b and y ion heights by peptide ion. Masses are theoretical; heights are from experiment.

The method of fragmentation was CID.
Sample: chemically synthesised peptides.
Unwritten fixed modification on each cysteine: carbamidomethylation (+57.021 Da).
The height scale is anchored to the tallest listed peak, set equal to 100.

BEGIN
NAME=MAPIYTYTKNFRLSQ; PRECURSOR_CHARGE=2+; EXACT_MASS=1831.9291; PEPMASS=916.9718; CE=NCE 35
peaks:
{815.93, 100} = y13++
{1257.66, 16} = y10+
{764.40, 15} = y6+
{1156.61, 15} = y9+
{993.55, 14} = y8+
{1420.72, 10} = y11+
{851.45, 8} = y14++
{892.50, 7} = y7+
{710.86, 6} = y11++
{743.88, 5} = b12++
{843.94, 5} = b14++
{650.36, 4} = y5+
{503.29, 3} = y4+
{629.33, 3} = y10++
{576.29, 2} = b5+
{677.33, 2} = b6+
{800.42, 2} = b13++
{1630.86, 2} = y13+
{840.40, 1} = b7+
{941.44, 1} = b8+
{1069.54, 1} = b9+
{1183.58, 1} = b10+
{1330.65, 1} = b11+
END

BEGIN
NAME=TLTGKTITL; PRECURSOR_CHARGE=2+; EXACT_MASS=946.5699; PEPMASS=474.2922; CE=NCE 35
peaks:
{733.45, 100} = y7+
{215.14, 32} = b2+
{408.74, 9} = b8++
{632.40, 9} = y6+
{715.43, 9} = b7+
{816.48, 9} = b8+
{233.15, 5} = y2+
{316.19, 5} = b3+
{367.23, 2} = y7++
END

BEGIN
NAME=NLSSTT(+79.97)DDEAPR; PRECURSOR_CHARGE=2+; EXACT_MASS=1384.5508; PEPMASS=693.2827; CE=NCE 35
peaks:
{684.26, 100} = b6+
{1158.43, 57} = y10+
{579.72, 35} = y10++
{636.26, 34} = y11++
{272.17, 33} = y2+
{343.21, 25} = y3+
{1071.40, 23} = y9+
{228.13, 20} = b2+
{1114.39, 17} = b10+
{587.28, 13} = y5+
{984.37, 12} = y8+
{1043.36, 11} = b9+
{883.32, 9} = y7+
{472.25, 8} = y4+
{702.31, 8} = y6+
{315.17, 7} = b3+
{914.31, 6} = b8+
{799.29, 5} = b7+
{536.20, 4} = y9++
{503.25, 3} = b5+
{492.69, 2} = y8++
{402.20, 1} = b4+
{1211.45, 1} = b11+
END

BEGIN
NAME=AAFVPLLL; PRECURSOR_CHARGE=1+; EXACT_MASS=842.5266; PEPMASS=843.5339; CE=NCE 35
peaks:
{712.44, 100} = b7+
{455.32, 91} = y4+
{599.36, 13} = b6+
{389.22, 6} = b4+
{554.39, 6} = y5+
{701.46, 5} = y6+
{245.19, 2} = y2+
{290.15, 2} = b3+
{358.27, 2} = y3+
{486.27, 2} = b5+
END